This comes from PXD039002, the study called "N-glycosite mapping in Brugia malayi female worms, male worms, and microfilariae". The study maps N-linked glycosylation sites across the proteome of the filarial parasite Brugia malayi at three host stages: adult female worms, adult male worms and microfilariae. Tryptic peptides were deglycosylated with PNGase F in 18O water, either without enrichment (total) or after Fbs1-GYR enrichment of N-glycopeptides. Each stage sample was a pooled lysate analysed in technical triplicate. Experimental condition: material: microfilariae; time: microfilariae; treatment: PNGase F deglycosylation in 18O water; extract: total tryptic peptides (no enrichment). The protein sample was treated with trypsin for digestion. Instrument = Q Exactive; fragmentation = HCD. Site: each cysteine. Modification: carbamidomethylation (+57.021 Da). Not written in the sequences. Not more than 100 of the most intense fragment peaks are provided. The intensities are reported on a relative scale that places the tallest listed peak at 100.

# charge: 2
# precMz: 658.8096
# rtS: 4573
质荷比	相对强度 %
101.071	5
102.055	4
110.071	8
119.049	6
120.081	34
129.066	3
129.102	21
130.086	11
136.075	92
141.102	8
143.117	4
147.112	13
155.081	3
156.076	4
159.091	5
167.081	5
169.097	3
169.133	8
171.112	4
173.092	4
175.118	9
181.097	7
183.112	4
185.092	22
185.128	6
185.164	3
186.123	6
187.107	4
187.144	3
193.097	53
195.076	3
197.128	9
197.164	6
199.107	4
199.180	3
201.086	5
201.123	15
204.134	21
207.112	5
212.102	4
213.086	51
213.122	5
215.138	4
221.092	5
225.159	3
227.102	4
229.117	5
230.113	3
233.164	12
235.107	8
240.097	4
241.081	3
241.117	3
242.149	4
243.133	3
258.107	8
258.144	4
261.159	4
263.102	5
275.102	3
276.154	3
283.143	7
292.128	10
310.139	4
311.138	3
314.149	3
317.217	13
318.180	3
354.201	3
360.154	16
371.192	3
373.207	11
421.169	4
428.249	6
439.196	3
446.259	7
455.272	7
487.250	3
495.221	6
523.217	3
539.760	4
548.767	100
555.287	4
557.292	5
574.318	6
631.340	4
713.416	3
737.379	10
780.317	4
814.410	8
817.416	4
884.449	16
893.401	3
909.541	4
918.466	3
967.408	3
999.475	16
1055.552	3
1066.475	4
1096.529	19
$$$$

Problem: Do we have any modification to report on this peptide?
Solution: No, nothing to report.

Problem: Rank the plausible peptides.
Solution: GYPDFYQELGK
Confidence: 99%

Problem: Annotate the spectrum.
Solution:
548.767 y9(2+)
136.075 imm Y
193.097 a2
213.086 internal-PD
120.081 imm F
185.092 internal-PD-CO
129.102 y1-H2O
204.134 y2
1096.529 y9
999.475 y8
884.449 y7
360.154 internal-PDF
147.112 y1
317.217 y3
130.086 y1-NH3
737.379 y6
292.128 internal-YQ
235.107 internal-DF-CO
258.107 internal-QE
446.259 y4
283.143 internal-FY-CO
186.123 y2-H2O
574.318 y5
428.249 y4-H2O
263.102 internal-DF
221.092 b2
101.071 imm Q
557.292 y5-NH3
102.055 imm E
143.117 internal-LG-CO
421.169 internal-YQE
215.138 internal-EL-CO
539.760 y9-H2O(2+)
780.317 internal-PDFYQE
240.097 internal-QE-H2O
187.107 y2-NH3
171.112 internal-LG
311.138 internal-FY
523.217 internal-YPDF
230.113 internal-QE-CO
243.133 internal-EL
439.196 internal-FYQ
371.192 internal-QEL

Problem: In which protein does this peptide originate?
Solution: Mannosyl-oligosaccharide glucosidase (Bm1_40265, A0A5S6PKB8), residues 335 to 345 (shared; other genes: 2).

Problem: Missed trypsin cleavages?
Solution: Count: 0.